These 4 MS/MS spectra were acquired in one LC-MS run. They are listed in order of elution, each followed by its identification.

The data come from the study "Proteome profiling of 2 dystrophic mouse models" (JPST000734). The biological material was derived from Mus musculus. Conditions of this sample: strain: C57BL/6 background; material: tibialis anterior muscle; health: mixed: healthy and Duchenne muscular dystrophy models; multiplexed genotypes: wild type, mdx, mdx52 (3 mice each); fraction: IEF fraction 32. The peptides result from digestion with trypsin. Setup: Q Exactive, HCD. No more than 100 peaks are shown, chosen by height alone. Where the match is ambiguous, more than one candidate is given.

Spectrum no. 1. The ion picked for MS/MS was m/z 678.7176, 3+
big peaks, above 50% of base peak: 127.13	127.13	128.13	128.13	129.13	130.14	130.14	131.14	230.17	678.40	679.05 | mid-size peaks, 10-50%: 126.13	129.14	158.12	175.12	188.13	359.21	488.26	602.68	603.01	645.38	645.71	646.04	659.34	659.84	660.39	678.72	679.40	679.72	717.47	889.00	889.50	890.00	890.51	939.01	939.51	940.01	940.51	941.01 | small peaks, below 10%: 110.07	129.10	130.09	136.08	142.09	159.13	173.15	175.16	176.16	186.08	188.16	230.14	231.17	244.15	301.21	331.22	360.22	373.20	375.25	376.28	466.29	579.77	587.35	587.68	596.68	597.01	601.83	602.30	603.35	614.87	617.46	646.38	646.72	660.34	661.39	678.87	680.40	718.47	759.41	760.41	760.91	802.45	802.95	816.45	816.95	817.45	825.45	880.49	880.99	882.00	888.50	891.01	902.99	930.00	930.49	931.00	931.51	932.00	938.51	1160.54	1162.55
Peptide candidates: {"[+229.1629]-EENK[+229.1629]GGEDK[+100.0160]LK[+229.1629]": "probable, 90%"}
PTMs: a TMT 6/10/11-plex tag on the N-terminus, a TMT 6/10/11-plex tag on K4, succinylation on K9 and a TMT 6/10/11-plex tag on K11 | Monoisotopic mass: 2033.1249 Da | Intensity explained: 54% | Protein match: 14-3-3 protein epsilon (Ywhae, P62259) | Protein's organism: Mus musculus | Residues whose order the peaks leave open: K4-E7, K9-L10
Identified fragments: tag reporter at 129.13 | tag reporter at 127.13 | tag reporter at 127.13 | cleaved tag at 230.17 | tag reporter at 130.14 | p^3+ iso1 at 679.05 | tag reporter at 131.14 | tag reporter at 130.14 | tag reporter at 128.13 | tag reporter at 128.13 | p^3+ at 678.72 | tag reporter at 129.14 | b8^2+ at 659.34 | b8^2+ iso1 at 659.84 | y3 at 717.47 | tag reporter at 126.13 | b1 at 359.21 | b2 at 488.26 | a1 at 331.22 | b7^2+ at 601.83 | b8^2+ iso2 at 660.34 | cleaved tag iso1 at 231.17 | y1 at 376.28 | y3 iso1 at 718.47 | b1 iso1 at 360.22 | b3 at 602.30

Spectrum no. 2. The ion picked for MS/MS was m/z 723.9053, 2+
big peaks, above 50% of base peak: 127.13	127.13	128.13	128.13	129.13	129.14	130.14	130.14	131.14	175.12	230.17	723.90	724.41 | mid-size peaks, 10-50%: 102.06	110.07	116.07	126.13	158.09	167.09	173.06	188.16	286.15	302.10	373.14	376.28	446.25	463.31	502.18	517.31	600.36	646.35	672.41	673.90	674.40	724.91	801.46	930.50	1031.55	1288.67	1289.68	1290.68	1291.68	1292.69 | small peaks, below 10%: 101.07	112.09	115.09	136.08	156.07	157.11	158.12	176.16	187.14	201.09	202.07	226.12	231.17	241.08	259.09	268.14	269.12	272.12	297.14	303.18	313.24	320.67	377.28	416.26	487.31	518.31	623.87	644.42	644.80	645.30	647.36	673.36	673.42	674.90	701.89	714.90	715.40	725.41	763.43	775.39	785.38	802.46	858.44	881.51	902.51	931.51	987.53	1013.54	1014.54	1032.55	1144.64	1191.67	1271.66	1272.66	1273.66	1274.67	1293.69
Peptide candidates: {"[+229.1629]-TLK[+100.0160]EETLQR": "probable, 90%"}
PTMs: a TMT 6/10/11-plex tag on the N-terminus and succinylation on K3 | Monoisotopic mass: 1445.7929 Da | Intensity explained: 68% | Protein match: Beta-taxilin (Txlnb, Q8VBT1) | Protein's organism: Mus musculus | Residues whose order the peaks leave open: T1-K3
Identified fragments: cleaved tag at 230.17 | tag reporter at 129.13 | tag reporter at 127.13 | tag reporter at 127.13 | p^2+ iso1 at 724.41 | p^2+ at 723.90 | tag reporter at 128.13 | tag reporter at 129.14 | tag reporter at 130.14 | tag reporter at 130.14 | tag reporter at 128.13 | y1 at 175.12 | tag reporter at 131.14 | tag reporter at 126.13 | p^2+ iso2 at 724.91 | y4 at 517.31 | b3 at 672.41 | b4 at 801.46 | y5 at 646.35 | b5 at 930.50 | imm E at 102.06 | y2-NH3 at 286.15 | y1-NH3 at 158.09 | b6 at 1031.55 | cleaved tag iso1 at 231.17 | imm R-NH3 at 112.09 | b6-H2O at 1013.54 | b6 iso1 at 1032.55 | imm Q at 101.07 | y3 at 416.26 | y6 at 775.39 | b5 iso1 at 931.51 | y1-H2O at 157.11 | y5 iso1 at 647.36 | a3 at 644.42 | b6-H2O iso1 at 1014.54 | y2 at 303.18 | y4 iso1 at 518.31 | a5 at 902.51 | p-NH3^2+ at 715.40 | p^2+ iso3 at 725.41 | p-H2O^2+ at 714.90 | b4 iso1 at 802.46 | b7 at 1144.64

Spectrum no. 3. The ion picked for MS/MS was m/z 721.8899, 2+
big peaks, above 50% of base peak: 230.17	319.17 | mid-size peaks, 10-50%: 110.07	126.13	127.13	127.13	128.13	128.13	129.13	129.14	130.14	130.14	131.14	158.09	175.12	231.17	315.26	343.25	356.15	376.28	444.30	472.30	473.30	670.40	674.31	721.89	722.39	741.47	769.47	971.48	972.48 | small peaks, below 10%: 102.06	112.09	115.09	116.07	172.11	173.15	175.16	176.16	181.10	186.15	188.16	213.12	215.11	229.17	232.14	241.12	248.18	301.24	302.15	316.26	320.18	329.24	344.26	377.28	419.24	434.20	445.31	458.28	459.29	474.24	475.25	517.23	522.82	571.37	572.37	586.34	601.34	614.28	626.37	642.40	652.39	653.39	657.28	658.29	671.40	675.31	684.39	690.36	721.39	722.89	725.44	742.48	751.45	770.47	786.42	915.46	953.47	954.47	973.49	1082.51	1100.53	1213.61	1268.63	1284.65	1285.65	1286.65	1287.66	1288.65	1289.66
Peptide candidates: {"[+229.1629]-LEPTVPE[+14.0157]DSGR": "probable, 85%"}
PTMs: a TMT 6/10/11-plex tag on the N-terminus and methylation on E7 | Monoisotopic mass: 1441.7616 Da | Intensity explained: 83% | Protein match: Basement membrane-specific heparan sulfate proteoglycan core protein (Hspg2, Q05793) | Protein's organism: Mus musculus | Residues whose order the peaks leave open: P3-T4, P6-E7
Identified fragments: cleaved tag at 230.17 | y3 at 319.17 | b2 at 472.30 | tag reporter at 129.13 | tag reporter at 128.13 | tag reporter at 129.14 | tag reporter at 130.14 | tag reporter at 128.13 | tag reporter at 130.14 | b1 at 343.25 | tag reporter at 127.13 | tag reporter at 126.13 | tag reporter at 127.13 | y9 at 971.48 | y1 at 175.12 | p^2+ at 721.89 | a1 at 315.26 | tag reporter at 131.14 | p^2+ iso1 at 722.39 | a2 at 444.30 | y9 iso1 at 972.48 | y1-NH3 at 158.09 | b2 iso1 at 473.30 | int PE[+14.0157]D at 356.15 | b4 at 670.40 | cleaved tag iso1 at 231.17 | y6 at 674.31 | b5 at 769.47 | a5 at 741.47 | y3 iso1 at 320.18 | p^2+ iso2 at 722.89 | y6-NH3 at 657.28 | imm R-NH3 at 112.09 | b4-H2O at 652.39 | b1 iso1 at 344.26 | int PE[+14.0157] at 241.12 | y3-NH3 at 302.15 | y9 iso2 at 973.49 | int PE[+14.0157]-CO at 213.12 | b5 iso1 at 770.47 | y6 iso1 at 675.31 | a2 iso1 at 445.31 | a1 iso1 at 316.26 | b4 iso1 at 671.40 | y10 at 1100.53 | a5 iso1 at 742.48 | a4 at 642.40 | y4 at 434.20 | y9-H2O iso1 at 954.47 | y2 at 232.14 | b5-H2O at 751.45 | y9-H2O at 953.47 | y10-H2O at 1082.51 | y2-NH3 at 215.11 | imm E at 102.06 | y6-NH3 iso1 at 658.29 | b4-H2O iso1 at 653.39

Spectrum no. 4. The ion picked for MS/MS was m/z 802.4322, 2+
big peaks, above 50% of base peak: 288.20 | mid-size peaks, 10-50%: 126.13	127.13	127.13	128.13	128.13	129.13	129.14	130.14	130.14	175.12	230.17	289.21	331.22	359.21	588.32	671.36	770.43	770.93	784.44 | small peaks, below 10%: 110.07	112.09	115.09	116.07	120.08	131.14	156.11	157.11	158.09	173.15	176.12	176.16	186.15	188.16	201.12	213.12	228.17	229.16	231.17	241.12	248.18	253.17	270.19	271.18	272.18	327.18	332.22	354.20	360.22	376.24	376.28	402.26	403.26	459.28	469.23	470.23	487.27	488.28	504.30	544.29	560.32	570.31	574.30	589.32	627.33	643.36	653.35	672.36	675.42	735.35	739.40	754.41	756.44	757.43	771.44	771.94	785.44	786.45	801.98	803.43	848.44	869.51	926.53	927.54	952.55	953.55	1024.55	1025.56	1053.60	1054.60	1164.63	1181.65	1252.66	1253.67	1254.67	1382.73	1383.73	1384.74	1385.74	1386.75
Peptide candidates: {"[+229.1629]-EQTM[+15.9949]LPE[+14.0157]LDLR": "probable, 85%"}
PTMs: a TMT 6/10/11-plex tag on the N-terminus, oxidation on M4 and methylation on E7 | Monoisotopic mass: 1602.8490 Da | Intensity explained: 83% | Protein match: Titin (Ttn, A2ASS6) | Protein's organism: Mus musculus | Residues whose order the peaks leave open: P6-D9
Identified fragments: y2 at 288.20 | y1 at 175.12 | cleaved tag at 230.17 | b4-CH4SO at 671.36 | p-CH4SO^2+ at 770.43 | b1 at 359.21 | b5-CH4SO at 784.44 | p-CH4SO^2+ iso1 at 770.93 | y2 iso1 at 289.21 | tag reporter at 129.13 | tag reporter at 130.14 | tag reporter at 128.13 | tag reporter at 128.13 | tag reporter at 129.14 | tag reporter at 127.13 | tag reporter at 127.13 | tag reporter at 130.14 | tag reporter at 126.13 | b3 at 588.32 | a1 at 331.22 | b2 at 487.27 | p-CH4SO^2+ iso2 at 771.44 | y2-NH3 at 271.18 | int PE[+14.0157]LD at 469.23 | tag reporter at 131.14 | y1-NH3 at 158.09 | b9-CH4SO at 1252.66 | b5-CH4SO iso1 at 785.44 | b4-CH4SO iso1 at 672.36 | int PE[+14.0157] at 241.12 | b9-CH4SO iso1 at 1253.67 | a3 at 560.32 | int PE[+14.0157]-CO at 213.12 | b4 at 735.35 | b5 at 848.44 | b3 iso1 at 589.32 | b7-CH4SO at 1024.55 | b1 iso1 at 360.22 | a2 at 459.28 | y8-CH4SO at 952.55 | imm R-NH3 at 112.09 | cleaved tag iso1 at 231.17 | int LPE[+14.0157] at 354.20 | y1-H2O at 157.11 | y10-CH4SO at 1181.65 | b2 iso1 at 488.28 | b9-CH4SO iso2 at 1254.67 | y9-CH4SO at 1053.60 | b3-H2O at 570.31 | p-CH4SO^2+ iso3 at 771.94 | int PE[+14.0157]LD iso1 at 470.23 | y7 at 869.51 | a1 iso1 at 332.22 | b5-CH4SO iso2 at 786.45 | y1 iso1 at 176.12 | y2-H2O at 270.19 | b7-CH4SO iso1 at 1025.56 | y6-NH3 at 739.40 | y8-CH4SO iso1 at 953.55 | y9-CH4SO iso1 at 1054.60 | y2-NH3 iso1 at 272.18